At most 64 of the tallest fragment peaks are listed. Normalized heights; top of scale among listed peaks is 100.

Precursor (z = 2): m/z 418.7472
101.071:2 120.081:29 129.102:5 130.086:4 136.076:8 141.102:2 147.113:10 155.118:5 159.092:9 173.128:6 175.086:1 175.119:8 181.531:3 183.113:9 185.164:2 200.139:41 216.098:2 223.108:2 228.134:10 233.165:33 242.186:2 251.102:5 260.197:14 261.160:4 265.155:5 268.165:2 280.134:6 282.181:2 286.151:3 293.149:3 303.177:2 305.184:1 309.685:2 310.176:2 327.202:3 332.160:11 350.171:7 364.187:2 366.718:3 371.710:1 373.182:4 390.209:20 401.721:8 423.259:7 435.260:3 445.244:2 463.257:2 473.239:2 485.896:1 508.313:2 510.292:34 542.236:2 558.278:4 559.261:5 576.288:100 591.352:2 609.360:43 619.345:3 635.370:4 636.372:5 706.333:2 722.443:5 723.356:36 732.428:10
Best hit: NLVSYLK
Reliability: firm
Mass error: -0.6 ppm
Bond coverage: 6 of 6
Observed mass: 835.480 Da
Stretches of unproven order: none
Matched peaks: y5 (609.36), a2 (200.14), y4 (510.29), y2 (260.20), internal VSY-H2O (332.16), b2 (228.13), y1 (147.11), Imm-Y (136.08), internal VSY (350.17), y3 (423.26), y1-H2O (129.10), y6 (722.44), y1-NH3 (130.09), b3 (327.20), b3-NH3 (310.18), y2-H2O (242.19), internal LVSY (463.26), y5-H2O (591.35), internal SYL (364.19), y5 2+ (305.18)

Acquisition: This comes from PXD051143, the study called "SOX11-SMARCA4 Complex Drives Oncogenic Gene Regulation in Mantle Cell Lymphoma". Species: Homo sapiens. The protease used was trypsin. These are HCD spectra acquired on Orbitrap Fusion Lumos.